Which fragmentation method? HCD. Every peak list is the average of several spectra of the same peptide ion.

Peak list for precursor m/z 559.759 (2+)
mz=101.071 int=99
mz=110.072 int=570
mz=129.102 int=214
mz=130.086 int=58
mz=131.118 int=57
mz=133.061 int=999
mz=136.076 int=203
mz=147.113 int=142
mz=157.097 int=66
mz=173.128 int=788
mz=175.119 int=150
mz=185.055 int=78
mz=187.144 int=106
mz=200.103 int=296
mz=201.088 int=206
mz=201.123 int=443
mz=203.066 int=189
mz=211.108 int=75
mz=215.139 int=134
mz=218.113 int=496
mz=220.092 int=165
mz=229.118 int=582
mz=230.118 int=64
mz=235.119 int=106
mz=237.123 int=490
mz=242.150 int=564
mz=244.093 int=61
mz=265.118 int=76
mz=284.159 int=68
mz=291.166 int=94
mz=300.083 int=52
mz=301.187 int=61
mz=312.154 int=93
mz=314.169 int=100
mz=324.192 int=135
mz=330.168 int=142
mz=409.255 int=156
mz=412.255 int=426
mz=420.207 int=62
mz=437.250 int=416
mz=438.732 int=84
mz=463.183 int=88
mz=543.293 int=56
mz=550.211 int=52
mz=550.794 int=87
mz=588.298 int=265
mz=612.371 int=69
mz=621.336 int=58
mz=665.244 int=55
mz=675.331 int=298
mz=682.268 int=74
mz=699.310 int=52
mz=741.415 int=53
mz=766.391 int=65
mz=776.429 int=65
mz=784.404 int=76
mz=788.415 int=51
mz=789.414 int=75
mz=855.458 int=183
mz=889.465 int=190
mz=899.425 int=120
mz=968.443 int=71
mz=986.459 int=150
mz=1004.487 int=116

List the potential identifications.
SIVHPSYN[+0.9840]SN
How sure: 99%

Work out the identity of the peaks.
{"110.07": "imm(H)", "133.06": "y1", "136.08": "imm(Y)", "173.13": "a2", "201.12": "b2", "203.07": "y2-NH3", "220.09": "y2", "409.26": "a4", "437.25": "b4", "463.18": "internal PSYN[+0.9840]", "550.21": "internal PSYN[+0.9840]S", "621.34": "b6", "665.24": "y6-NH3", "682.27": "y6", "766.39": "b7-H2O", "784.40": "b7", "899.43": "b8", "968.44": "b9-H2O", "986.46": "b9"}

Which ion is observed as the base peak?
Peak at m/z 133.061, assigned y1: the last residue (N), charge 1+.

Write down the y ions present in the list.
y1, y2 and y6.